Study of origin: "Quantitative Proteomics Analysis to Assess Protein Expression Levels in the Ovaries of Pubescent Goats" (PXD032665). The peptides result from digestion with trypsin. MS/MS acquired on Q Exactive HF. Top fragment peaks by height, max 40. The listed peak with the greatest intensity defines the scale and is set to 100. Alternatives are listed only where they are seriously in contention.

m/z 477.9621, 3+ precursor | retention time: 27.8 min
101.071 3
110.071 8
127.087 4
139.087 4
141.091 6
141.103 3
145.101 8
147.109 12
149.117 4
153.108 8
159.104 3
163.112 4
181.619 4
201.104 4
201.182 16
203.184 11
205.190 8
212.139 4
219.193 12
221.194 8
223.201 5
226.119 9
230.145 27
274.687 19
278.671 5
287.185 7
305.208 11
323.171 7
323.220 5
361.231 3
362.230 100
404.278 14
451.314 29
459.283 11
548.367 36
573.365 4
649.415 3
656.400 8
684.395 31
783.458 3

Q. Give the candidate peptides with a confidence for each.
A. [iTRAQ8plex]-GPPQVTPK[iTRAQ8plex] [confident, 99%]

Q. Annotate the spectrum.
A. immonium Q at 101.071, internal PQ at 226.119, y2++ at 274.687, intact tag at 305.208, internal PPQ at 323.171, b1 at 362.230, y1 at 451.314, b2 at 459.283, y2 at 548.367, y3 at 649.415, a4 at 656.400, b4 at 684.395, b5 at 783.458